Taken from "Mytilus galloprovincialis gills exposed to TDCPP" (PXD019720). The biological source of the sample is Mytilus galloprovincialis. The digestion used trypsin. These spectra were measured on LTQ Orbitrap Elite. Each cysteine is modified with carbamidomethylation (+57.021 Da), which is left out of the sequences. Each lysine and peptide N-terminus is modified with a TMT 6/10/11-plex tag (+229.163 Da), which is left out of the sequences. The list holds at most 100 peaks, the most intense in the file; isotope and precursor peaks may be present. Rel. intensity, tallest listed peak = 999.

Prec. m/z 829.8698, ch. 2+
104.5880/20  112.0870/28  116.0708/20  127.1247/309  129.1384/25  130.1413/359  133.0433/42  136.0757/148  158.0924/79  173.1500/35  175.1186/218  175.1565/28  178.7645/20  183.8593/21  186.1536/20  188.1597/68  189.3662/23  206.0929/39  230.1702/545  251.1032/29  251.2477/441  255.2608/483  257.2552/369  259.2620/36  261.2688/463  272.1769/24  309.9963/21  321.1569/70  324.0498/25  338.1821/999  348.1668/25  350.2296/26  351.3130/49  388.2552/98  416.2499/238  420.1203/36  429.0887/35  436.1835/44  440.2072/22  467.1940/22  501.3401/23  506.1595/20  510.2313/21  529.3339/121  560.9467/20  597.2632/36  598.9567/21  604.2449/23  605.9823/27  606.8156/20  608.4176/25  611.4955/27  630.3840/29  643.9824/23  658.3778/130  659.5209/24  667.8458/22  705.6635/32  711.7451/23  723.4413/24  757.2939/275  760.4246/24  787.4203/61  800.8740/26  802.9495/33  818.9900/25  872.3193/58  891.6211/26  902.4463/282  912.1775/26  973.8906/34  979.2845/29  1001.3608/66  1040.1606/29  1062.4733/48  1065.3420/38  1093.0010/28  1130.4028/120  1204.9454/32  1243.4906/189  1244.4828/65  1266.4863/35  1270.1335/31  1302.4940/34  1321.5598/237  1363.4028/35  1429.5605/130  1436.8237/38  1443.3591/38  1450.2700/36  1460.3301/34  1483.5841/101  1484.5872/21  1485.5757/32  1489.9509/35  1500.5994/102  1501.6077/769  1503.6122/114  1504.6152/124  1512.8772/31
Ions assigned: 112.0870 Imm-R-NH3, 127.1247 reporter ion, 129.1384 reporter ion, 130.1413 reporter ion, 133.0433 Imm-C(cam), 136.0757 Imm-Y, 158.0924 y1-NH3, 175.1186 y1, 230.1702 tag ion, 321.1569 y2-NH3, 338.1821 y2, 388.2552 a1, 416.2499 b1, 420.1203 internal DCSG, 436.1835 y3-NH3, 501.3401 a2, 510.2313 y4, 529.3339 b2, 597.2632 y5, 630.3840 a3, 658.3778 b3, 757.2939 y6, 787.4203 b4, 872.3193 y7, 902.4463 b5, 1001.3608 y8, 1062.4733 b6, 1130.4028 y9, 1243.4906 y10, 1321.5598 b9
Best hit: WIEEDCSGDYR
Certainty: confident
Mods: only the fixed ones
Formula: C68[13C]4H104N17[15N]O25S
Error: +0.3 ppm
Bond coverage: 9 of 10
From protein: Annexin (MGAL_10B030904, A0A8B6CGX2)
Position in protein: 213-223
Taxon: Mytilus galloprovincialis
Order taken from the database: G8-D9